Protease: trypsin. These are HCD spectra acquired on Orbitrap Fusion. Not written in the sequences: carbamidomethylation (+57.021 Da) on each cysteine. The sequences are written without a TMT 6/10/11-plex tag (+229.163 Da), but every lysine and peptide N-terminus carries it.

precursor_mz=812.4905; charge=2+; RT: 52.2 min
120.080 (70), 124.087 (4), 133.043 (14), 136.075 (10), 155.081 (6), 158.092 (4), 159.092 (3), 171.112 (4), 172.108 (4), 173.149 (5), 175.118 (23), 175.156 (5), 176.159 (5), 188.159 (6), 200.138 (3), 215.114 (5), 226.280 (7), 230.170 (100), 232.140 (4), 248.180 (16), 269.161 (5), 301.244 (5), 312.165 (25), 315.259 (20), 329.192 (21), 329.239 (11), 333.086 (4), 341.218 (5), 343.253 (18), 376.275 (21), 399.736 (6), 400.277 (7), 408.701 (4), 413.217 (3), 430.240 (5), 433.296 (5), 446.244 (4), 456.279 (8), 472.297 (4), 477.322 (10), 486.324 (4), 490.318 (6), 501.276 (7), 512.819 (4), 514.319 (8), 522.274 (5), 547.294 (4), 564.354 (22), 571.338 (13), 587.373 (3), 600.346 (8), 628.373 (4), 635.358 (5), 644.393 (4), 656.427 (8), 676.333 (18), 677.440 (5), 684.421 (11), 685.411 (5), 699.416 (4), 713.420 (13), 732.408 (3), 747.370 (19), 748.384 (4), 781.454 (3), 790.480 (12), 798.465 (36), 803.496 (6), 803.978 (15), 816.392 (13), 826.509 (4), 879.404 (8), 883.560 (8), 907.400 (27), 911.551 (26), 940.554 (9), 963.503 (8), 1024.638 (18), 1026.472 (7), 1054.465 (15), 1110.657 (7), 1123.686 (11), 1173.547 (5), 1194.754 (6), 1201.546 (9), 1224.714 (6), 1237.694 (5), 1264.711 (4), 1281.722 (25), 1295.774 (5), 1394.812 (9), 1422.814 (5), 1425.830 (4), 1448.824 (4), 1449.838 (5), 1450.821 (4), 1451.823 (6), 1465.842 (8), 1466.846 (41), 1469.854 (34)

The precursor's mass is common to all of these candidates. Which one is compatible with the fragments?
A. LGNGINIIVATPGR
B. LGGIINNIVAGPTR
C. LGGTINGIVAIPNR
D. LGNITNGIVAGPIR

Option A. Matches (b and y ions) = 24 for A, 14 for B, 6 for C and 8 for D.

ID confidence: 0.99
Explained peaks: 175.118 [y1]; 232.140 [y2]; 329.192 [y3]; 430.240 [y4]; 501.276 [y5]; 600.346 [y6]; 713.420 [y7]; 826.509 [y8]; 940.554 [y9]; 1110.657 [y11]; 1224.714 [y12]; 1281.722 [y13]; 343.253 [b1]; 400.277 [b2]; 514.319 [b3]; 571.338 [b4]; 684.421 [b5]; 798.465 [b6]; 911.551 [b7]; 1024.638 [b8]; 1123.686 [b9]; 1194.754 [b10]; 1295.774 [b11]; 1449.838 [b13]; 158.092 [y1-NH3]; 215.114 [y2-NH3]; 312.165 [y3-NH3]; 413.217 [y4-NH3]; 1264.711 [y13-NH3]; 315.259 [a1]; 486.324 [a3]; 656.427 [a5]; 803.496 [precursor-H2O(2+)]; 803.978 [precursor-NH3(2+)]; 341.218 [int. INI]; 230.170 [whole tag]